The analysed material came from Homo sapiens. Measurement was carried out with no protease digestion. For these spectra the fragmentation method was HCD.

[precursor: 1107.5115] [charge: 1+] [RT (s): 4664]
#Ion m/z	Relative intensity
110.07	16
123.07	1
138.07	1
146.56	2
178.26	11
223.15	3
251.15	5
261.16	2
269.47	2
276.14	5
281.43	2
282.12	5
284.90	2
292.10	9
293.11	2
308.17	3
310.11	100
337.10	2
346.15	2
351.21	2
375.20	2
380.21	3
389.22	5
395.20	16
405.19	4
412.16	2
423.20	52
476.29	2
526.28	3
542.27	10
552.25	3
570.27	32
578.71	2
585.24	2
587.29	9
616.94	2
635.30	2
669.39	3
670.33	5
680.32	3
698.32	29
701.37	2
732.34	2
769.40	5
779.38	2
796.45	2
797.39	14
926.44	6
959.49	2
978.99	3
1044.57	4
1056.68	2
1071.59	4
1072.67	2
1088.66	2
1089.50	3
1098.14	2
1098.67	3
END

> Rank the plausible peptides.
{"DGHLFQVEY": "very high"}

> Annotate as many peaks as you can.
110.07 -> Imm-H, 223.15 -> int(HL-28), 251.15 -> int(HL), 261.16 -> int(LF), 276.14 -> int(FQ), 282.12 -> a3, 293.11 -> y2-18, 308.17 -> int(GHL), 310.11 -> b3, 375.20 -> int(FQV), 389.22 -> int(LFQ), 395.20 -> a4, 405.19 -> b4-18, 423.20 -> b4, 526.28 -> int(HLFQ), 542.27 -> a5, 552.25 -> b5-18, 570.27 -> b5, 670.33 -> a6, 680.32 -> b6-18, 698.32 -> b6, 769.40 -> a7, 779.38 -> b7-18, 797.39 -> b7, 926.44 -> b8, 1089.50 -> precursor-18

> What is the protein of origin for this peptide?
Proteasome subunit alpha-type 8 (PSMA8, Q8TAA3), residues 15 to 23 (other genes whose proteins hold it: 1).

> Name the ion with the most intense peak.
mz=310.11; ion=b3; description=the first 3 residues (DGH), charge 1+

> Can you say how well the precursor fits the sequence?
Since the calculated m/z is 1107.5106, the error works out to +0.9 ppm.